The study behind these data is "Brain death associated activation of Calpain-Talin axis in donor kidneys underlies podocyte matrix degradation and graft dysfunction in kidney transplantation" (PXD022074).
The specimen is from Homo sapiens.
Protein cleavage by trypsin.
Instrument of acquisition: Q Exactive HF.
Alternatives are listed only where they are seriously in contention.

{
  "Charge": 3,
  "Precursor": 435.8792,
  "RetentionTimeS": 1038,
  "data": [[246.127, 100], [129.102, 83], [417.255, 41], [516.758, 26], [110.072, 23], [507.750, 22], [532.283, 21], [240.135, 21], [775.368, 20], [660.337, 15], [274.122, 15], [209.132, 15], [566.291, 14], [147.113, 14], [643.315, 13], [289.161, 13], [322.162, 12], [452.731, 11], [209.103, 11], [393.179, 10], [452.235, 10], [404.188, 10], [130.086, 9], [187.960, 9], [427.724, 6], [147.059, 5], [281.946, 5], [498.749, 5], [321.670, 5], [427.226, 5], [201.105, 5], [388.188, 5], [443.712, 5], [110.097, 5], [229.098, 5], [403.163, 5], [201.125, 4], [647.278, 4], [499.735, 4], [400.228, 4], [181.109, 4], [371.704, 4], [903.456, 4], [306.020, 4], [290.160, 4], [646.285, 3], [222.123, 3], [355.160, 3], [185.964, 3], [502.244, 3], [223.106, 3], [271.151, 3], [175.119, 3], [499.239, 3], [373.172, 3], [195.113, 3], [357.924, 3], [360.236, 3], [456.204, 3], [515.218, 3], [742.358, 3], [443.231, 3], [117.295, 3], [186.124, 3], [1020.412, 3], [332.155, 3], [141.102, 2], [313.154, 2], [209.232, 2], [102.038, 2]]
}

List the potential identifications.
1) [+43.0058]-MVEKDQDGGRK (90%)

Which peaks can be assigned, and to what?
147.11 [y1] | 360.24 [y3] | 417.26 [y4] | 209.13 [y4^2] | 532.28 [y5] | 660.34 [y6] | 775.37 [y7] | 388.19 [y7^2] | 903.46 [y8] | 452.24 [y8^2] | 516.76 [y9^2] | 566.29 [y10^2] | 274.12 [b2] | 403.16 [b3] | 646.29 [b5] | 129.10 [y1-H2O] | 130.09 [y1-NH3] | 400.23 [y4-NH3] | 643.32 [y6-NH3] | 321.67 [y6-H2O^2] | 322.16 [y6-NH3^2] | 443.23 [y8-H2O^2] | 507.75 [y9-H2O^2] | 147.06 [a1] | 246.13 [a2] | 271.15 [internal GGR] | 355.16 [internal EKD-H2O] | 373.17 [internal EKD]

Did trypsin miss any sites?
Yes, 2: after K4 and R10.